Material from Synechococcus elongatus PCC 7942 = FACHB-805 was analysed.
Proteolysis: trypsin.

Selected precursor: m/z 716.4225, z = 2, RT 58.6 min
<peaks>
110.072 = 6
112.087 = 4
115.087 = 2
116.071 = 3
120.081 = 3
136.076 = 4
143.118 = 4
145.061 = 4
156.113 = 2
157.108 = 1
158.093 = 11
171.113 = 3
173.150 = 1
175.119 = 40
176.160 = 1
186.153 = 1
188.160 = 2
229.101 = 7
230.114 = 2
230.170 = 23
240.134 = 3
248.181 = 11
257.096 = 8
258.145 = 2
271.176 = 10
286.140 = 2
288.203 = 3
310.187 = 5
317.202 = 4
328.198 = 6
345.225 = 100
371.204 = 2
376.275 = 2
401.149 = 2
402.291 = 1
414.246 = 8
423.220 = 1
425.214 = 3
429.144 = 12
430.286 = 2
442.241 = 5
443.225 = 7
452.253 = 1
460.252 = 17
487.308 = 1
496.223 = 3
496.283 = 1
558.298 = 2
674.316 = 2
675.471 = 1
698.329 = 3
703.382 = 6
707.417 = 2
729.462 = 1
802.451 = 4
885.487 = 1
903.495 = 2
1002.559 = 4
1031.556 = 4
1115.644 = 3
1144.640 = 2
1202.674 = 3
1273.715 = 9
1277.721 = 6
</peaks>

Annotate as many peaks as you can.
175.119	y1 +R
288.203	y2 +I
729.462	y6
1002.559	y9 +GSE
1115.644	y10 +L
317.202	b1 +[TMT6plex]-S
430.286	b2 +L
487.308	b3 +G
703.382	b5 +SE
802.451	b6 +V
903.495	b7 +T
1031.556	b8 +Q
1144.640	b9 +I
157.108	y1-H2O
158.093	y1-NH3
271.176	y2-NH3
885.487	b7-H2O
402.291	a2
707.417	precursor-H2O(2+)
240.134	int. LGS-H2O
258.145	int. LGS
112.087	imm R-NH3
230.170	whole tag

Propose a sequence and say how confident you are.
[TMT6plex]-SLGSEVTQIIR (prob. 0.99)

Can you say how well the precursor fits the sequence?
The deviation from the calculated m/z of 716.4221 is +0.6 ppm.

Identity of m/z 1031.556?
The ion observed at m/z 1031.556 is b8. It represents the first 8 residues (SLGSEVTQ), charge 1+.

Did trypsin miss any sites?
None were missed.